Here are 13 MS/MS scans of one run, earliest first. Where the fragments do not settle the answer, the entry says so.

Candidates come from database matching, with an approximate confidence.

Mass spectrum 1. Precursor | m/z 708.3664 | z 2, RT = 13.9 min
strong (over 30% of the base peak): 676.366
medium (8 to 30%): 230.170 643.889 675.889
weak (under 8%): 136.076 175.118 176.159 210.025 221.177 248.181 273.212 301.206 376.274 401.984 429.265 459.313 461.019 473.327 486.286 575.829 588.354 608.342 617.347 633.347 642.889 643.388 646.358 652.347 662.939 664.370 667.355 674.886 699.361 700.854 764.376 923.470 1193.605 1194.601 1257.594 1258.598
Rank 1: (tmt)-AQGYDEM(ox)K(tmt) [toss-up]
Ion assignments: 676.366: precursor-CH4SO^2, 230.170: cleaved tag, 301.206: b1, 764.376: b5, 376.274: y1, 699.361: precursor-H2O^2, 588.354: y3-CH4SO, 273.212: a1, 429.265: b2, 136.076: Imm-Y, 923.470: y6-CH4SO, 486.286: b3, 459.313: y2-CH4SO, 652.347: y3

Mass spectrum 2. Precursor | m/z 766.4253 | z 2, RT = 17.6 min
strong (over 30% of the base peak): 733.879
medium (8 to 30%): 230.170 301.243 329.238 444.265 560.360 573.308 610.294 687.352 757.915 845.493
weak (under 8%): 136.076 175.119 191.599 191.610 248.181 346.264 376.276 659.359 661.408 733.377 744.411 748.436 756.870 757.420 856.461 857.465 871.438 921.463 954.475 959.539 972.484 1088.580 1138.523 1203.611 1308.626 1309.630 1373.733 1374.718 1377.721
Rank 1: (tmt)-VDENPSTPSK(tmt) [near certain]
Calculated mass: 1530.8295 Da | Explained intensity: 49% | Protein match: Thioredoxin (trxA, A0A6P1ZII2) | Taxon: Oceanidesulfovibrio marinus | Residues the ladder does not order: P8-S9
Ion assignments: 560.360: y3, 230.170: cleaved tag, 444.265: b2, 329.238: b1, 687.352: b4, 845.493: y6, 573.308: b3, 301.243: a1, 757.915: precursor-NH3^2, 376.276: y1, 972.484: b7, 757.420: precursor-H2O^2, 1088.580: y8, 959.539: y7, 661.408: y4, 1203.611: y9, 748.436: y5, 954.475: b7-H2O, 659.359: a4, 871.438: b6

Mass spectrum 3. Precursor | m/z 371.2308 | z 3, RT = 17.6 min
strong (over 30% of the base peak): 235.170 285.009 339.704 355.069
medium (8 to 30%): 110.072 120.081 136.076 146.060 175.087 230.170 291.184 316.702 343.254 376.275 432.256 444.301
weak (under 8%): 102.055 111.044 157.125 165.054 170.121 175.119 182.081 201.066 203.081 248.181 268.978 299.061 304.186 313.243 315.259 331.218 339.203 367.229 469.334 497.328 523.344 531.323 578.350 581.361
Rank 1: (tmt)-TLHVGVTR [near certain]
Calculated mass: 1110.6712 Da | Explained intensity: 20% | Residues the ladder does not order: G5-T7
Ion assignments: 110.072: Imm-H, 432.256: y4, 444.301: b2, 230.170: cleaved tag, 291.184: b3^2, 531.323: y5, 331.218: b1, 175.119: y1, 581.361: b3

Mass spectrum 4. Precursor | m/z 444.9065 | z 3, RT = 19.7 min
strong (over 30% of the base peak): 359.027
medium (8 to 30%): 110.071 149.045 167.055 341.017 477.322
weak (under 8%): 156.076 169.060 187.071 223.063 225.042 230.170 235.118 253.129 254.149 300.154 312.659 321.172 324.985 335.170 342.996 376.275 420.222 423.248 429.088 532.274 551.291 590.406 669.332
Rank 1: (tmt)-MGNHLGIQPH [very likely]
Calculated mass: 1331.6971 Da | Explained intensity: 16% | Protein match: (Fe-S)-binding protein (DQK91_17340, A0A6P1ZEM3) | Taxon: Oceanidesulfovibrio marinus | Residues the ladder does not order: M1-N3, I7-Q8
Ion assignments: 110.071: Imm-H, 253.129: y2, 532.274: b3, 156.076: y1, 235.118: y2-H2O, 335.170: b4^2, 420.222: b6^2, 669.332: b4, 230.170: cleaved tag, 551.291: y5

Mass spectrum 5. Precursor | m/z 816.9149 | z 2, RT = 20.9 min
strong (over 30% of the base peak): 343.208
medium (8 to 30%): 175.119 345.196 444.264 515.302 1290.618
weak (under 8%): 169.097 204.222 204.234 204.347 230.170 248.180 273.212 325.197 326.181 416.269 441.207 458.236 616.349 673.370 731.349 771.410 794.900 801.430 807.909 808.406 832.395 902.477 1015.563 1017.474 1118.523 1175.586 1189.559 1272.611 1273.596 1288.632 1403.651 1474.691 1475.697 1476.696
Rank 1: (tmt)-DVATGQTLC(cam)DPAR [near certain]
Calculated mass: 1631.8140 Da | Explained intensity: 92% | Protein match: Elongation factor G (fusA, A0A6P1ZH09) | Taxon: Oceanidesulfovibrio marinus | Residues the ladder does not order: P11-A12
Ion assignments: 343.208: y3, 1290.618: b10, 175.119: y1, 345.196: b1, 444.264: b2, 515.302: b3, 326.181: y3-NH3, 230.170: cleaved tag, 808.406: precursor-NH3^2, 616.349: b4, 807.909: precursor-H2O^2, 801.430: b6, 1189.559: y11, 416.269: a2, 1288.632: y12, 902.477: b7, 1118.523: y10, 325.197: y3-H2O, 1015.563: b8, 1017.474: y9, 673.370: b5, 169.097: internal PA, 441.207: y4-NH3, 1175.586: b9, 832.395: y7, 1273.596: b10-NH3, 458.236: y4, 731.349: y6, 1272.611: b10-H2O

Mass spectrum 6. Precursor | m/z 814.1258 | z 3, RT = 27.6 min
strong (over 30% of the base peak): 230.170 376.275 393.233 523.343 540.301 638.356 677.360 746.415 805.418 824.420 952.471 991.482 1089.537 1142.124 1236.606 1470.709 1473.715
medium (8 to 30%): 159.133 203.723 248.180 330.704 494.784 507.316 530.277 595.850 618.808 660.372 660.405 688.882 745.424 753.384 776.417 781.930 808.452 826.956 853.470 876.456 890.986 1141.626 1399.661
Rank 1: (tmt)-YNK(tmt)PTQEGLYQHFK(tmt) [near certain]
Calculated mass: 2439.3519 Da | Explained intensity: 37% | Protein match: 4-hydroxy-tetrahydrodipicolinate synthase (dapA, A0A6P1ZDE2) | Taxon: Oceanidesulfovibrio marinus | Residues the ladder does not order: N2-Q6
Ion assignments: 230.170: cleaved tag, 393.233: b1, 376.275: y1, 523.343: y2, 826.956: b10^2, 745.424: b9^2, 808.452: precursor-NH3^3, 660.405: y3, 890.986: b11^2, 688.882: b8^2, 330.704: y3^2, 660.372: b7^2, 595.850: b6^2

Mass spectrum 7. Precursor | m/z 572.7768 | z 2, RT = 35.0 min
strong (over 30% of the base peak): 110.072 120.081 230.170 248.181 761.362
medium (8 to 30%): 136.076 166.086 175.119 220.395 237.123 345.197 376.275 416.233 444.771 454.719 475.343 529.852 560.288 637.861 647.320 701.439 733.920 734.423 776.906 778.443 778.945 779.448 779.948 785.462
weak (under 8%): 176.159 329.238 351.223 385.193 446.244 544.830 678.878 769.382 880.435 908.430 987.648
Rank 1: (tmt)-SENSNFAF [near certain]
Calculated mass: 1143.5399 Da | Explained intensity: 40% | Residues the ladder does not order: S1-E2
Ion assignments: 230.170: cleaved tag, 120.081: Imm-F, 761.362: b5, 166.086: y1, 237.123: y2, 647.320: b4, 560.288: b3, 446.244: b2, 908.430: b6, 880.435: a6

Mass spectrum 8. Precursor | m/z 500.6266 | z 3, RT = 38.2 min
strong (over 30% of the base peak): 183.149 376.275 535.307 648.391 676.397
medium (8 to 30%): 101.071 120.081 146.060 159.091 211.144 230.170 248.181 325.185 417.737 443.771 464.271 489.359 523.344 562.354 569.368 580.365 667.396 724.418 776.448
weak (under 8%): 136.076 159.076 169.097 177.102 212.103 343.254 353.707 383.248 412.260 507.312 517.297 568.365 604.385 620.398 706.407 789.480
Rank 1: (tmt)-FSAIQGSGFK(tmt) [near certain]
Calculated mass: 1498.8550 Da | Explained intensity: 69% | Protein match: Cold-shock protein (DQK91_18365, A0A6P1ZFT7) | Taxon: Oceanidesulfovibrio marinus | Residues the ladder does not order: F1-S2
Ion assignments: 376.275: y1, 535.307: b3, 648.391: b4, 120.081: Imm-F, 580.365: y3, 724.418: y5, 523.344: y2, 101.071: Imm-Q, 230.170: cleaved tag, 562.354: y3-H2O, 464.271: b2, 667.396: y4, 417.737: y6-H2O^2, 776.448: b5, 507.312: a3, 159.076: internal SA, 620.398: a4, 517.297: b3-H2O, 706.407: y5-H2O, 353.707: y5-H2O^2

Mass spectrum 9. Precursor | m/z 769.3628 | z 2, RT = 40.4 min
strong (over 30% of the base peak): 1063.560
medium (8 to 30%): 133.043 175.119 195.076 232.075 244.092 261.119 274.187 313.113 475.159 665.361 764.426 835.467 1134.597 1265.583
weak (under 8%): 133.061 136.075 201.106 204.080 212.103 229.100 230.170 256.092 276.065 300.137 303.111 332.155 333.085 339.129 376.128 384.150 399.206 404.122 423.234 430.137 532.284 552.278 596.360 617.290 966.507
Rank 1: AGDC(cam)APMAVIEFTR [near certain]
Calculated mass: 1536.7065 Da | Explained intensity: 68% | Protein match: Large ribosomal subunit protein bL17 (rplQ, A0ABX6NBQ7) | Taxon: Oceanidesulfovibrio marinus | Residues the ladder does not order: A1-D3, F12-T13
Ion assignments: 1063.560: y9, 244.092: b3, 835.467: y7, 665.361: y5, 1134.597: y10, 133.043: Imm-C(cam), 175.119: y1, 475.159: b5, 764.426: y6, 232.075: internal C(cam)A, 404.122: b4, 204.080: internal C(cam)A-CO, 399.206: internal PMAV, 966.507: y8, 423.234: y3, 532.284: y9^2, 552.278: y4, 300.137: internal APM, 201.106: internal PM-CO, 376.128: a4, 229.100: internal PM, 276.065: internal DC(cam), 333.085: internal GDC(cam)

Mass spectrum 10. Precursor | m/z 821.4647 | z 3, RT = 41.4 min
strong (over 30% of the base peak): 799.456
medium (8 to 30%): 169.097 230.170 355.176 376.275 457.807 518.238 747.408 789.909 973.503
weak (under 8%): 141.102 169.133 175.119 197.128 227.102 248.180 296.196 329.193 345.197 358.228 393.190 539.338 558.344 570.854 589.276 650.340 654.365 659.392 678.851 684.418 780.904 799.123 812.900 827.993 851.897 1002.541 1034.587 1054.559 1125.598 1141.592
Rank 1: (tmt)-DVIK(tmt)PEGGISSIIGAGDAM(ox)R via the M+2 peak [toss-up]
Ion assignments: 799.456: precursor-CH4SO^3, 230.170: cleaved tag, 457.807: b4^2, 570.854: b6^2, 393.190: y3, 329.193: y3-CH4SO, 539.338: b3-H2O, 175.119: y1, 827.993: b12^2, 684.418: b9^2, 345.197: b1, 1034.587: b17^2

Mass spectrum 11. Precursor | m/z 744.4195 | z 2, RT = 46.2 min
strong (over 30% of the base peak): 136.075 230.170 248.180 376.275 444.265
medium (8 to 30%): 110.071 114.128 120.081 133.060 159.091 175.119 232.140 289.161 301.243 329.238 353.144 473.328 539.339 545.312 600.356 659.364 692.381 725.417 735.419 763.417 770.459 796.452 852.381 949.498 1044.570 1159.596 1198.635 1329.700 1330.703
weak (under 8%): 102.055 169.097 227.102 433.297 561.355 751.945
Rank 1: (tmt)-VN(deam)TFAWYK(tmt) [near certain]
Calculated mass: 1486.8226 Da | Explained intensity: 60% | Residues the ladder does not order: none
Ion assignments: 230.170: cleaved tag, 376.275: y1, 136.075: Imm-Y, 444.265: b2, 120.081: Imm-F, 763.417: b5, 539.339: y2, 329.238: b1, 1044.570: y6, 725.417: y3, 159.091: Imm-W, 301.243: a1, 1159.596: y7, 735.419: precursor-H2O^2, 949.498: b6, 796.452: y4, 692.381: b4, 545.312: b3

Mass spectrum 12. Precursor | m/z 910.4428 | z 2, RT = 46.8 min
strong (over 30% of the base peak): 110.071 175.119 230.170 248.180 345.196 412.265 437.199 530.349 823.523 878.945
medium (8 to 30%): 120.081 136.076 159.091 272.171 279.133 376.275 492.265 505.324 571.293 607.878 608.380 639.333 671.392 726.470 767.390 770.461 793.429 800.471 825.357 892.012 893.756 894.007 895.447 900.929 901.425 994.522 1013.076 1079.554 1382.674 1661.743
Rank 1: (tmt)-DFFQQVTATDMMR via the M+1 peak [near certain]
Calculated mass: 1817.8643 Da | Explained intensity: 35% | Residues the ladder does not order: T7-D10
Ion assignments: 230.170: cleaved tag, 437.199: y3, 175.119: y1, 345.196: b1, 901.425: precursor-NH3^2, 492.265: b2, 639.333: b3, 895.447: b5, 767.390: b4, 994.522: b6, 825.357: y7, 120.081: Imm-F, 1382.674: b10, 900.929: precursor-H2O^2

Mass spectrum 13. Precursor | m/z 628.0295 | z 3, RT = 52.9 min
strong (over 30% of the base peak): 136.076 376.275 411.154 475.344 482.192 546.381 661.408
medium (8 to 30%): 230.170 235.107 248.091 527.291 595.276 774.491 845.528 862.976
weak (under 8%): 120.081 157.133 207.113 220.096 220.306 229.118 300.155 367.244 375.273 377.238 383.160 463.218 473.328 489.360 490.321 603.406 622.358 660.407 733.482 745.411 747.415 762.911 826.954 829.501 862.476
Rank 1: (tmt)-FILPELTGESAPK(tmt) and a sodium ion in place of a proton (+21.982 Da), position not fixed by the fragments [likely]; else (tmt)-VTGTLDYGADLGLK(tmt) via the M+1 peak [long shot]
Ion assignments for the leading candidate: 376.275: y1, 230.170: cleaved tag, 527.291: y8^2, 120.081: Imm-F, 473.328: y2, 829.501: b5, 377.238: b1, 490.321: b2, 603.406: b3, 622.358: precursor-NH3^3

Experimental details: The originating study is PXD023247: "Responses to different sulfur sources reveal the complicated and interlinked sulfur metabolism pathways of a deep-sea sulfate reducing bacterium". Origin (species): Oceanidesulfovibrio marinus. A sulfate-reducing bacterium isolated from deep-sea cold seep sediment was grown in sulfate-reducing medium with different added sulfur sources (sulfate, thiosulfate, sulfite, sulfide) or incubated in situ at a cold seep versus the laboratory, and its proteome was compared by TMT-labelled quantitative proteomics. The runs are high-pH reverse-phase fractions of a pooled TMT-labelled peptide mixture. The sample: run type: fraction series; strain: CS1; material: cells. Digest: trypsin. The peptide ions were fragmented by HCD; the mass spectrometer was Q Exactive Plus.